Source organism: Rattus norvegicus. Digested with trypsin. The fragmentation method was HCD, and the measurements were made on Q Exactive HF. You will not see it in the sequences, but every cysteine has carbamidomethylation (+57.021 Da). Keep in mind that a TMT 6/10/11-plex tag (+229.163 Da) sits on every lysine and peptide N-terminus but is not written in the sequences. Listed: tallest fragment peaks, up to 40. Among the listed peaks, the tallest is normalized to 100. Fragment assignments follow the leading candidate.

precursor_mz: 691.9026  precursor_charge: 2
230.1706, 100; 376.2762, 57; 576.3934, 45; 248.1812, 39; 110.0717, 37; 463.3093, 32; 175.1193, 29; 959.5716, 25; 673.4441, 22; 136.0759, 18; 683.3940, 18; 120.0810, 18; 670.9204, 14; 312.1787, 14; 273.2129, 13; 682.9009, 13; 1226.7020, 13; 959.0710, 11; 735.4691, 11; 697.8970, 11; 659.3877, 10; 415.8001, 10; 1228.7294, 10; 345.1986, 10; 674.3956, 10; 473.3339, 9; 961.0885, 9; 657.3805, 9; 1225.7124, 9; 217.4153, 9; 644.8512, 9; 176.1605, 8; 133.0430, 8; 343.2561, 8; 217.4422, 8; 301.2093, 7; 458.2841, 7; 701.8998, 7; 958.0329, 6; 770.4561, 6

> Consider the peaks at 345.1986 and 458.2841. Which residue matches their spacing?
The two peaks differ by 113.0855; this matches leucine or isoleucine (L/I), residue mass 113.0841.

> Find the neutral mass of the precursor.
In daltons, 1381.791, from (m/z − 1.00728) × 2.

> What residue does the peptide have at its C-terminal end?
Residue: arginine (R).

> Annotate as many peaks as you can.
175.1193 -> y1 +R, 345.1986 -> b1 +D, 458.2841 -> b2 +I, 657.3805 -> b4 +AQ, 770.4561 -> b5 +L, 682.9009 -> prec-H2O^2, 683.3940 -> prec-NH3^2, 110.0717 -> imm H, 230.1706 -> tag ion

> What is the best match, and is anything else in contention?
DIAQLLTHSR (confidence 98%)

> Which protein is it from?
Protein SCAI (Scai, A0A8I6GB80), residues 514 to 523.